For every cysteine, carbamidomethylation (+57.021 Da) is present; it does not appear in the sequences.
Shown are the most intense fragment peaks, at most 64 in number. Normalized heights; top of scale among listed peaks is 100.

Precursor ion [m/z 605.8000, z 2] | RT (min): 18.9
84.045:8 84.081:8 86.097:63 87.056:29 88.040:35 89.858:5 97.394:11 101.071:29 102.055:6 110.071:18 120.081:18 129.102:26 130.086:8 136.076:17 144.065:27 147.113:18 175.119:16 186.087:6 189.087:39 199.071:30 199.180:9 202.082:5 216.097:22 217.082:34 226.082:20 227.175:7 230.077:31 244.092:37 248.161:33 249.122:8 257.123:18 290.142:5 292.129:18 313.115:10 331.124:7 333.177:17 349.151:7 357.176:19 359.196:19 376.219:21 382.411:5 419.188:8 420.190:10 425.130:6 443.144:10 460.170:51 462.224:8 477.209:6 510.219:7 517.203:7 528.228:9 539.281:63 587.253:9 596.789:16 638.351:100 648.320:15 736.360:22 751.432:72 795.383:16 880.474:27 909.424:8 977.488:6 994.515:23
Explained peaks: y1+ (147.113) | y2+ (248.161) | y3+ (376.219) | y4+ (539.281) | y5+ (638.351) | y6+ (751.432) | y7+ (880.474) | y8+ (994.515) | b2+ (217.082) | b3+ (331.124) | b4+ (460.170) | y1-H2O+ (129.102) | y1-NH3+ (130.086) | y3-NH3+ (359.196) | y8-NH3+ (977.488) | b2-H2O+ (199.071) | b3-H2O+ (313.115) | b4-NH3+ (443.144) | a1+ (88.040) | a2+ (189.087) | precursor-H2O++ (596.789) | int(TN) (216.097) | int(NE-H2O) (226.082) | int(NE) (244.092) | int(YQ) (292.129) | int(NEI) (357.176) | E-H2O immonium (84.045) | K-NH3 immonium (84.081) | L/I immonium (86.097) | N immonium (87.056) | Q immonium (101.071) | E immonium (102.055) | Y immonium (136.076)
Candidate sequences:
1. DTNEIVYQTK	99%
Error: -1.9 ppm
Explained intensity: 73%
Backbone bonds with an ion: 8 of 9
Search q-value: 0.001
Species: Nezara viridula
Measured neutral mass: 1209.585 Da
Specificity: one end was not made by the enzyme
Order not fixed by the main ion series: D1-T2

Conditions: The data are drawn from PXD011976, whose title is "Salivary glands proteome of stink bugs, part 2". The biological source of the sample is Nezara viridula. Sample details: material: salivary glands; sex and stage: mature female; extract: soluble protein extract, trypsin digest. Enzyme: trypsin. Note that the instrument was Q Exactive Plus.